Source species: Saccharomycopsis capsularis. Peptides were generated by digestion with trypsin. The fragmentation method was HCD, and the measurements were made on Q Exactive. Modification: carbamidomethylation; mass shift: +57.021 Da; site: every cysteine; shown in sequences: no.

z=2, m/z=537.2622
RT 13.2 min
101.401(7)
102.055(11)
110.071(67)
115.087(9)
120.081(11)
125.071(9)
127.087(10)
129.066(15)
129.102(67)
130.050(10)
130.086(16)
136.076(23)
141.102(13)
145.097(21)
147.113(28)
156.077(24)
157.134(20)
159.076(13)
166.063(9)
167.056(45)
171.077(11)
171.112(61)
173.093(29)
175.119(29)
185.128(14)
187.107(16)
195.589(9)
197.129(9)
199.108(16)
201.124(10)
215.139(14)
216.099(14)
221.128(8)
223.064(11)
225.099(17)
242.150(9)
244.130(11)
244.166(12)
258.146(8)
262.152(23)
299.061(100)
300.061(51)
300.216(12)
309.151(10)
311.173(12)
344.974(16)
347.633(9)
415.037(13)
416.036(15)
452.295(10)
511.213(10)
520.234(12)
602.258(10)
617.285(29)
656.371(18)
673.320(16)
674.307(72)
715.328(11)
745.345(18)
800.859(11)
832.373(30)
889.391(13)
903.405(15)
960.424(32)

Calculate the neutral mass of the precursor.
1072.510 Da, which is the difference m/z − 1.00728 multiplied by 2.

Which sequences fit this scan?
IGASAGPEESR (firm, 99%)

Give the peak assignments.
{"imm E": 102.06, "b2": 171.11, "y1": 175.12, "internal GAS": 216.10, "b3": 242.15, "y2": 262.15, "y5^2": 309.15, "b4-H2O": 311.17, "y4": 520.23, "y5": 617.29, "y6": 674.31, "y7": 745.35, "y8": 832.37, "y9": 903.41, "y10": 960.42}